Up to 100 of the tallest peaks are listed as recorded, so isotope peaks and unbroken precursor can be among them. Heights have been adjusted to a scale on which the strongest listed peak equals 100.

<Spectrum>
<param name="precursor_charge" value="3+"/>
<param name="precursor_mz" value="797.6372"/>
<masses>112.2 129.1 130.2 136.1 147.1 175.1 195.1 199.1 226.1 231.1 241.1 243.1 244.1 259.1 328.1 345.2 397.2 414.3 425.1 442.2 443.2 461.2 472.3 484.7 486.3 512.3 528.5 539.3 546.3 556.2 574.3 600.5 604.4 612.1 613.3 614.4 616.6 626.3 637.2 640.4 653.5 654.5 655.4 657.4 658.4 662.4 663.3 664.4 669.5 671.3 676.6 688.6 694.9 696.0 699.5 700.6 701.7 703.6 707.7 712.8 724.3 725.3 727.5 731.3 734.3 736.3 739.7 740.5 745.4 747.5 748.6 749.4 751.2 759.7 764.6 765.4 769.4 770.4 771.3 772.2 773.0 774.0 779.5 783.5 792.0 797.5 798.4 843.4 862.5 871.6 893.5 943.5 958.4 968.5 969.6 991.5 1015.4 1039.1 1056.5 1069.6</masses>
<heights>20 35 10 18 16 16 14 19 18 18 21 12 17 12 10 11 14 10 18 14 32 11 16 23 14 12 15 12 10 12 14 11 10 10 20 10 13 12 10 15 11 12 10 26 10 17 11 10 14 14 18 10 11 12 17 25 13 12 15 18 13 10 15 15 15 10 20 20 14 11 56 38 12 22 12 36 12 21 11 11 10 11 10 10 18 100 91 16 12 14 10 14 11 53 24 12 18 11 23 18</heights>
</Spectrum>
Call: EESDIDQNQSDDGDTETS[Phospho]PTK
Reliability: strong
Molecular formula: C89H140N25O50P
Share of listed intensity explained: 19%
Backbone bonds with an ion: 9 of 20
Observed mass: 2389.890 Da
Peaks accounted for: parent-H3PO4+++ (765.4), y1-H2O (129.1), b2-H2O (241.1), y5 (613.3), parent-H2O+++ (792.0), a2 (231.1), y9 (1015.4), y7 (843.4), y1 (147.1), b6-H2O (671.3), y7-H3PO4 (745.4), y6-H2O (724.3), y4 (512.3), b5-H2O (556.2), b2 (259.1), y3 (345.2), y8 (958.4), b4 (461.2), y5 iso1 (614.4), y4-H3PO4 (414.3), b3-H2O or y3-NH3 (328.1)

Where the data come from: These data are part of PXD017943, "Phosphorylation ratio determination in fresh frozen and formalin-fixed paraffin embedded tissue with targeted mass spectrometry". Source organism: Homo sapiens. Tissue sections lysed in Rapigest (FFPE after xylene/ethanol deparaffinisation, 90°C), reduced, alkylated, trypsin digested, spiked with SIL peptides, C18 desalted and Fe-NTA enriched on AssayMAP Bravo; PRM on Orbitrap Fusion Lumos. Sample details: material: fresh frozen brain tissue; clinical group: normal brain. The mass spectrometer used for acquisition was Orbitrap Fusion Lumos. Fragments were measured at unit resolution, so match them within 0.5 m/z.